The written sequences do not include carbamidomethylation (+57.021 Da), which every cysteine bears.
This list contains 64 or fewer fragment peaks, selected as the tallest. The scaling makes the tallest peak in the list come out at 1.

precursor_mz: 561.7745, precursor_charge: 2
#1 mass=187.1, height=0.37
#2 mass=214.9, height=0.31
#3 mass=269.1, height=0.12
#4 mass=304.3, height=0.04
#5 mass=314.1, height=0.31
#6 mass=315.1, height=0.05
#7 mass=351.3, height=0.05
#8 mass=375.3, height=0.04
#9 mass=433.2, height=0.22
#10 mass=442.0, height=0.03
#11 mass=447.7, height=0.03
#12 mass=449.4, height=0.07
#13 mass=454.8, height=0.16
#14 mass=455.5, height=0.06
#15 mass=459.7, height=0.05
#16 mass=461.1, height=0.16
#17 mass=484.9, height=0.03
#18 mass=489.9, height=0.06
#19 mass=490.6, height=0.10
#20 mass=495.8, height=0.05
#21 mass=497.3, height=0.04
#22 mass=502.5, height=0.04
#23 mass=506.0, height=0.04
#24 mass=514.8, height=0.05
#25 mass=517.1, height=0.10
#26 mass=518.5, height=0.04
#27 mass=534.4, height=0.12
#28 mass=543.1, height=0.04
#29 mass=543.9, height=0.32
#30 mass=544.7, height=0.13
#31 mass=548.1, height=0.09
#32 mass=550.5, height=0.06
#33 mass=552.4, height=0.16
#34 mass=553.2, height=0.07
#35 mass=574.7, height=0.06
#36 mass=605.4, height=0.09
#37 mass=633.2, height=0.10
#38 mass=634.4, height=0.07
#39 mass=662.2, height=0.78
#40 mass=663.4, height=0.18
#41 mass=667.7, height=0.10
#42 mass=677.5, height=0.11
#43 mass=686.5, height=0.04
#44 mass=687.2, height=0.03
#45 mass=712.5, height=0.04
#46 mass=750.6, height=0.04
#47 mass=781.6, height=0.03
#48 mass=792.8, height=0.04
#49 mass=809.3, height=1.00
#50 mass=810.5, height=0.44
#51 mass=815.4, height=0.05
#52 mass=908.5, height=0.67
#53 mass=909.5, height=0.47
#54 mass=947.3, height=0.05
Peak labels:
- 187.1: a2
- 214.9: b2
- 314.1: b3
- 433.2: y3
- 454.8: y8++
- 461.1: b4
- 605.4: y5 or a6
- 633.2: b6
- 662.2: y6
- 663.4: y6 M+1
- 809.3: y7
- 810.5: y7 M+1
- 908.5: y8
- 909.5: y8 M+1
First choice: TLVFGDGEER
Confidence: very strong, 99%
Calculated mass: 1121.5353 Da
Share of listed intensity explained: 66%
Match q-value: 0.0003
Measured neutral mass: 1121.534 Da
Stretches of unproven order: T1-L2, G5-D6, E8-R10

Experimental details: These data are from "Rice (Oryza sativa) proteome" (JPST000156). The sample under study is from Oryza sativa. Conditions of this sample: material: undifferentiated cultured cells; extract: tryptic digest. The peptides come from proteins digested with trypsin. What were the spectra measured on? LTQ Orbitrap. Fragment masses are of low resolution, good to about 0.5 m/z.